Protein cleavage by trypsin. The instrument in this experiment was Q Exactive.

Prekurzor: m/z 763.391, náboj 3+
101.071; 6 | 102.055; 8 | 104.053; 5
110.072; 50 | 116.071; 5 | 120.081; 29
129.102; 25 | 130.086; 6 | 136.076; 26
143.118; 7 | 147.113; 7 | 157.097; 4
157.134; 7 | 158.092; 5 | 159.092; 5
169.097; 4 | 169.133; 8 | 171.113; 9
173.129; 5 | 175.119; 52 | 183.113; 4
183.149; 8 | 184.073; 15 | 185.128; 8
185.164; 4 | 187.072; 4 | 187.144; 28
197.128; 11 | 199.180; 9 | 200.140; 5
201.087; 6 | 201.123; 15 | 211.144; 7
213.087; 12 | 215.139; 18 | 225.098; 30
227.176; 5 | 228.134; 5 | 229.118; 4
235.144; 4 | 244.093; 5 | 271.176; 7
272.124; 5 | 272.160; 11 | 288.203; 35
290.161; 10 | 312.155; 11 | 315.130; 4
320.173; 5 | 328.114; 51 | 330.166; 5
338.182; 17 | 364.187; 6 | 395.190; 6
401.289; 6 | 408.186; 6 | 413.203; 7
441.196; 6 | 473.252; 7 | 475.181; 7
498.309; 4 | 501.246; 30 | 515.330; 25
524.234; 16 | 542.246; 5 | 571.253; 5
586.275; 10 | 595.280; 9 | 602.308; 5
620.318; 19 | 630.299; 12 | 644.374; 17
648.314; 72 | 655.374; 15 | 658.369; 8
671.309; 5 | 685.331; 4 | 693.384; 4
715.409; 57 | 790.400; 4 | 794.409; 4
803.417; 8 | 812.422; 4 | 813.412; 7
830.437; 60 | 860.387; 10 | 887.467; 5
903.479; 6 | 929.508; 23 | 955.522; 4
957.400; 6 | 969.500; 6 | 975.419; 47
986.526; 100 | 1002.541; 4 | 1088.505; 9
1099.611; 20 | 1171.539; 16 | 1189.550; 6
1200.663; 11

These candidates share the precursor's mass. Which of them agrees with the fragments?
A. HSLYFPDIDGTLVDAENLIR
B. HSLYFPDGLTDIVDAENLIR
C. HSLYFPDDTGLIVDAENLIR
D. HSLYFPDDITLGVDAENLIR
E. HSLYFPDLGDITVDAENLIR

Select D (HSLYFPDDITLGVDAENLIR). Compare the matched b and y ions: 15 for A, 13 for B, 14 for C, 20 for D and 13 for E.

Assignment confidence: very strong, 99%
Explained peaks: y1 at 175.119, y2 at 288.203, y3 at 401.289, y4 at 515.330, y5 at 644.374, y6 at 715.409, y7 at 830.437, y8 at 929.508, y9 at 986.526, y10 at 1099.611, y11 at 1200.663, b2 at 225.098, b3 at 338.182, b4 at 501.246, b5 at 648.314, b7 at 860.387, b8 at 975.419, b9 at 1088.505, b10 at 1189.550, b10 2+ at 595.280, y1-NH3 at 158.092, y2-NH3 at 271.176, y4-NH3 at 498.309, y7-H2O at 812.422, y7-NH3 at 813.412, y9-NH3 at 969.500, b3-H2O at 320.173, b5-H2O at 630.299, b10-H2O at 1171.539, b10-H2O 2+ at 586.275, a4 at 473.252, a5 at 620.318, internal GV-CO at 129.102, internal LG-CO at 143.118, internal GV at 157.097, internal LG at 171.113, internal SL-CO at 173.129, internal SL-H2O at 183.113, internal DA at 187.072, internal IT-CO at 187.144, internal IT-H2O at 197.128, internal LI-CO at 199.180, internal NL-CO at 200.140, internal AE at 201.087, internal SL at 201.123, internal PD at 213.087, internal IT at 215.139, internal LI at 227.176, internal NL at 228.134, internal DI at 229.118, internal EN at 244.093, internal GVD at 272.124, internal TLG at 272.160, internal DIT-H2O at 312.155, internal AEN at 315.130, internal PDD at 328.114, internal DIT at 330.166, internal SLY at 364.187, internal PDDI at 441.196, internal FPDD at 475.181, internal PDDIT at 542.246, immonium E at 102.055, immonium H at 110.072, immonium F at 120.081, immonium Y at 136.076